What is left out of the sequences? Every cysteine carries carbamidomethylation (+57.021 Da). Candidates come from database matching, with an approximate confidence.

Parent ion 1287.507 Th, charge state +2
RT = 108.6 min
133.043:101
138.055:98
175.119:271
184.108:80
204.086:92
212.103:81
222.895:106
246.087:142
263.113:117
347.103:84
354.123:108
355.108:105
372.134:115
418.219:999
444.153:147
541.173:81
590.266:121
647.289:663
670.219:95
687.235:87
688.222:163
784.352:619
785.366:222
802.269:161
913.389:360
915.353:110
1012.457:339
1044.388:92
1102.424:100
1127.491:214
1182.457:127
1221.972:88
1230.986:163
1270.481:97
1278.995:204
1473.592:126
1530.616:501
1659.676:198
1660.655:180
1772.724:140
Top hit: NPCGEEDLEGWCDVEHGGDGWR, probability 0.99
Calculated mass: 2572.9972 Da
Share of listed intensity explained: 83%
Backbone bonds with an ion: 15 of 21
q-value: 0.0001
Source protein: F-box only protein 2 (FBXO2, Q9UK22)
Taxon: Homo sapiens
Measured neutral mass: 2572.999 Da
Stretches of unproven order: N1-P2, G4-E6, W11-C12, G18-D19, G20-W21
Annotation: 175.119 = y1 | 418.219 = y3 | 590.266 = y5 | 647.289 = y6 | 784.352 = y7 | 913.389 = y8 | 1012.457 = y9 | 1127.491 = y10 | 1473.592 = y12 | 1530.616 = y13 | 1659.676 = y14 | 1772.724 = y15 | 212.103 = b2 | 372.134 = b3 | 687.235 = b6 | 802.269 = b7 | 915.353 = b8 | 1044.388 = b9 | 1221.972 = y21-NH3^2+ | 354.123 = b3-H2O | 355.108 = b3-NH3 | 541.173 = b5-NH3 | 670.219 = b6-NH3 | 1270.481 = b11-NH3 | 184.108 = a2 | 1278.995 = precursor-NH3^2+ | 347.103 = CGE internal | 444.153 = PCGE internal | 688.222 = PCGEED internal | 133.043 = Imm-C(cam)

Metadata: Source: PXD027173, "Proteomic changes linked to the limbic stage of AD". Species: Homo sapiens. Enzyme used for proteolysis: trypsin. Run on Q Exactive HF, fragmented with HCD.